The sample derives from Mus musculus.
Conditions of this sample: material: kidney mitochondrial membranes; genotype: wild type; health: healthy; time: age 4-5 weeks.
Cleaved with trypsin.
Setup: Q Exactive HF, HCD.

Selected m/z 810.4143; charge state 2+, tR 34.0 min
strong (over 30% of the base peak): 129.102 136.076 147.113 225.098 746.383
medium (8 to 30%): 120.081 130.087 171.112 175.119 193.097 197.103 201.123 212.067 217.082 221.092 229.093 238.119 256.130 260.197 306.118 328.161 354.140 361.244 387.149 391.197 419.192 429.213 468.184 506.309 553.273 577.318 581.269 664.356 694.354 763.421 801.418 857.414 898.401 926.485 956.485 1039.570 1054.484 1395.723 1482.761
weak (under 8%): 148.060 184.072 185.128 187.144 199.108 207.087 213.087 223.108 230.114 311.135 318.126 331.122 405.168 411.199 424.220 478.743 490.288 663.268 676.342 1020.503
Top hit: HSENILYVSSETIK
Probability correct: 0.99
Lower-ranked matches: nothing close
Modified residues: none
Chemical formula: C71H114N18O25
Cleavages seen: 13 of 13
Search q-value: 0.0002
Source protein: Glycine N-acyltransferase (Glyat, Q91XE0)
Location: 128-141
Protein's organism: Mus musculus
Neutral mass: 1618.814 Da
Order not fixed by the main ion series: none
Fragment matches: 147.113 is y1, 260.197 is y2, 361.244 is y3, 490.288 is y4, 577.318 is y5, 664.356 is y6, 763.421 is y7, 926.485 is y8, 1039.570 is y9, 1395.723 is y12, 1482.761 is y13, 225.098 is b2, 354.140 is b3, 468.184 is b4, 581.269 is b5, 694.354 is b6, 857.414 is b7, 429.213 is b7 2+, 956.485 is b8, 478.743 is b8 2+, 129.102 is y1-H2O, 130.087 is y1-NH3, 746.383 is y7-NH3, 207.087 is b2-H2O, 676.342 is b6-H2O, 197.103 is a2, 553.273 is a5, 801.418 is p-H2O 2+, 217.082 is int. SE, 331.122 is int. SEN, 136.076 is Y immonium